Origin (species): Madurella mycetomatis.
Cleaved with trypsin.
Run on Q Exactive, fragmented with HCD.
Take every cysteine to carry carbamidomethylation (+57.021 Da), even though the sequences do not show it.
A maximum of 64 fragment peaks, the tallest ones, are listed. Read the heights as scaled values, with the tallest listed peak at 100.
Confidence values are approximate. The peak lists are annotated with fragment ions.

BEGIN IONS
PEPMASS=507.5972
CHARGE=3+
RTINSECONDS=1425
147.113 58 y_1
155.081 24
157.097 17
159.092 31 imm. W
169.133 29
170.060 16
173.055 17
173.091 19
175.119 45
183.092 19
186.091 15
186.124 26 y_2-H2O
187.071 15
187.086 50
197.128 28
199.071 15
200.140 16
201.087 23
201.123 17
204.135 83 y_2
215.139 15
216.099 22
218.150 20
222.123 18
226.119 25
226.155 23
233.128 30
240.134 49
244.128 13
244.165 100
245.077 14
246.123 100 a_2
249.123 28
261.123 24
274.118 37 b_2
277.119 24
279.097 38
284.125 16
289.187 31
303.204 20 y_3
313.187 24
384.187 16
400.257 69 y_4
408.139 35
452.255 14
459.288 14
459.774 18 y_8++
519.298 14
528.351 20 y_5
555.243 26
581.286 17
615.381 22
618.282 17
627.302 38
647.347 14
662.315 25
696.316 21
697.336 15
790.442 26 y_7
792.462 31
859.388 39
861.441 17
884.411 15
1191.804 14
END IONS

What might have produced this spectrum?
1) SWEAEKDFKPVGK | 99%